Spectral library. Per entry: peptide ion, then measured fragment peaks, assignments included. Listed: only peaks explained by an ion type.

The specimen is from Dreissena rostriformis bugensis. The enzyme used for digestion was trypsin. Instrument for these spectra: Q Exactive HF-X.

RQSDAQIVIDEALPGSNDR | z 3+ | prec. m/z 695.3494
101.071 5 immonium Q
102.055 6 immonium E
155.081 4 int. PG
175.119 34 y1
185.165 8 int. IV-CO
201.123 6 int. ID-CO
213.159 4 int. IV
229.118 8 int. ID
235.108 5 b4-H2O++
245.077 13 int. DE
316.113 8 int. DEA
323.151 19 y6++
328.187 7 int. VID
343.665 7 b6++
358.162 6 int. IDE
400.207 16 b7++
449.741 17 b8++
487.226 7 b4
548.244 13 y5
627.287 7 y6-H2O
628.279 8 y6-NH3
645.294 100 y6
686.319 39 b6
758.377 16 y7
771.405 9 a7
799.407 41 b7
829.410 15 y8
870.480 5 a8
898.471 32 b8
958.461 8 y9
1011.552 7 b9
1073.494 13 y10
1126.578 6 b10
1186.559 8 y11
1255.617 4 b11
1326.659 7 b12
1439.740 5 b13
Certainty: confident, 99%